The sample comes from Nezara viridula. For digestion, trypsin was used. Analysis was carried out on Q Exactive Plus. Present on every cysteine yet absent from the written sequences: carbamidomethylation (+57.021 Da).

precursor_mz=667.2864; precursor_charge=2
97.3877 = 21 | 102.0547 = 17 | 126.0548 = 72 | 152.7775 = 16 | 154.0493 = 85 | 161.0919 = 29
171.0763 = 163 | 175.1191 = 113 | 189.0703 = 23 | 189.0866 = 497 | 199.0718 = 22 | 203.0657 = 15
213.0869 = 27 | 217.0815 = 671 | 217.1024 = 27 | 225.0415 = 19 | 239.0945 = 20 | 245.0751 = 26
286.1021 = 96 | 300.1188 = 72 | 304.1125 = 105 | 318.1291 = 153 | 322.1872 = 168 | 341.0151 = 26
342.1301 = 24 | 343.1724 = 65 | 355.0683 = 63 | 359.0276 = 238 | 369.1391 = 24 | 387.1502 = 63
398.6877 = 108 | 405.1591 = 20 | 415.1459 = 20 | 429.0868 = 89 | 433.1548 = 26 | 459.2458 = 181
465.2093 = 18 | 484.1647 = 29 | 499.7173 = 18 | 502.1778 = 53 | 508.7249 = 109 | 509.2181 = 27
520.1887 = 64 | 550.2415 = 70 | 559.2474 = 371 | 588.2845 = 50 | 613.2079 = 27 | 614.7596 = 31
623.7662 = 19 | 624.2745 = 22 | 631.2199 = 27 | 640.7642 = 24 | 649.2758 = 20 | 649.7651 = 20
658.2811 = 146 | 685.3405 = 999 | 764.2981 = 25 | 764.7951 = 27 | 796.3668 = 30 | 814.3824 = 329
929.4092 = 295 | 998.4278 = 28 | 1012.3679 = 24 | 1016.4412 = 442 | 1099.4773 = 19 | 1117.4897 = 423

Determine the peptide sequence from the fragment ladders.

A neutral mass of 1332.558 Da follows from the precursor at m/z 667.2864 with charge 2+.

Reading the y ions from the C-terminus, with water plus a proton (19.018) as the start:
y1 175.1191: +156.1013 = R
y2 322.1872: +147.0681 = F
y3 459.2458: +137.0586 = H
y4 588.2845: +129.0387 = E
y5 685.3405: +97.0560 = P
y6 814.3824: +129.0419 = E
y7 929.4092: +115.0268 = D
y8 1016.4412: +87.0320 = S
y9 1117.4897: +101.0485 = T
Delta (MH+ - last y): 216.08 = possibly D + T, or E + S

b ions in order from the N-terminus, measured from a proton (1.007):
b2 217.0815: +216.0742 = possibly D + T, or E + S
b3 318.1291: +101.0476 = T
b4 405.1591: +87.0300 = S
b5 520.1887: +115.0296 = D

Together the steps give [216.0742 Da]TSDEPEHFR, with each open stretch written as its mass.

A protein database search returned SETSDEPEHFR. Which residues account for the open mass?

216.0742 = SE (calculated 216.075)
The whole peptide comes to 1332.558 Da, against 1332.558 measured.

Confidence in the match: confident, 99%
Ion assignments:
175.1191,y1
322.1872,y2
459.2458,y3
588.2845,y4
685.3405,y5
343.1724,y5²⁺
814.3824,y6
929.4092,y7
465.2093,y7²⁺
1016.4412,y8
508.7249,y8²⁺
1117.4897,y9
559.2474,y9²⁺
623.7662,y10²⁺
217.0815,b2
318.1291,b3
405.1591,b4
520.1887,b5
796.3668,y6-H2O
398.6877,y6-H2O²⁺
998.4278,y8-H2O
499.7173,y8-H2O²⁺
1099.4773,y9-H2O
550.2415,y9-H2O²⁺
614.7596,y10-H2O²⁺
199.0718,b2-H2O
300.1188,b3-H2O
387.1502,b4-H2O
502.1778,b5-H2O
631.2199,b6-H2O
189.0866,a2
658.2811,parent-H2O²⁺
203.0657,int(SD)
245.0751,int(DE)
286.1021,int(TSD-H2O)
304.1125,int(TSD)
342.1301,int(DEP)
433.1548,int(ETSD)
102.0547,immonium E